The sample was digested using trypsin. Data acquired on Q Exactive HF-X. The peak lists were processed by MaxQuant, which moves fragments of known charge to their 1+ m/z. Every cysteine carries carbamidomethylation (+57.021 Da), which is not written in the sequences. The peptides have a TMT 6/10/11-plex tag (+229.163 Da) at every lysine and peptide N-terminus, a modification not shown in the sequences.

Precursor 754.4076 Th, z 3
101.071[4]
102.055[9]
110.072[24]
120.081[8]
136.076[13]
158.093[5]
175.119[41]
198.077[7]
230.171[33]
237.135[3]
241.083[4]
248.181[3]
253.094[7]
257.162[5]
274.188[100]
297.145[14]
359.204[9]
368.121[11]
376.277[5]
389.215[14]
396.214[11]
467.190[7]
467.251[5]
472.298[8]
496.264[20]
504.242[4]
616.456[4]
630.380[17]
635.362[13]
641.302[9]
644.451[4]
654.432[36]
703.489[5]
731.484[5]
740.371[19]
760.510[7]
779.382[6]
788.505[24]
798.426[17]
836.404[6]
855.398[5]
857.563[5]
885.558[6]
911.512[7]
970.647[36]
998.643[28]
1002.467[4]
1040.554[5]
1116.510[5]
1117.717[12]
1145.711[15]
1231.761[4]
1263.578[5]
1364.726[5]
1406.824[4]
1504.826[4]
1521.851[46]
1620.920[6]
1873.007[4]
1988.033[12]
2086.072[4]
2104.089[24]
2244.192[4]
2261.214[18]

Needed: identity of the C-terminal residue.
Arginine (R).

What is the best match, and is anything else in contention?
GKSGPLFNFDVHDDVR
Confidence in the match: almost certain

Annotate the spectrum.
110.072 (imm H), 120.081 (imm F), 158.093 (y(1)-17), 175.119 (y(1)), 230.171 (cleaved tag), 237.135 (int(VH)), 253.094 (int(HD)), 257.162 (y(2)-17), 274.188 (y(2)), 368.121 (int(HDD)), 389.215 (y(3)), 467.190 (int(DVHD)), 504.242 (y(4)), 616.456 (a(2)), 630.380 (b(8)^2), 641.302 (y(5)), 644.451 (b(2)), 703.489 (a(3)), 731.484 (b(3)), 740.371 (y(6)), 760.510 (a(4)), 788.505 (b(4)), 855.398 (y(7)), 857.563 (a(5)), 885.558 (b(5)), 970.647 (a(6)), 998.643 (b(6)), 1002.467 (y(8)), 1116.510 (y(9)), 1117.717 (a(7)), 1145.711 (b(7)), 1263.578 (y(10)), 1406.824 (b(9)), 1504.826 (b(10)-17), 1521.851 (b(10)), 1620.920 (b(11)), 1873.007 (b(13)), 1988.033 (b(14)), 2261.214 (prec)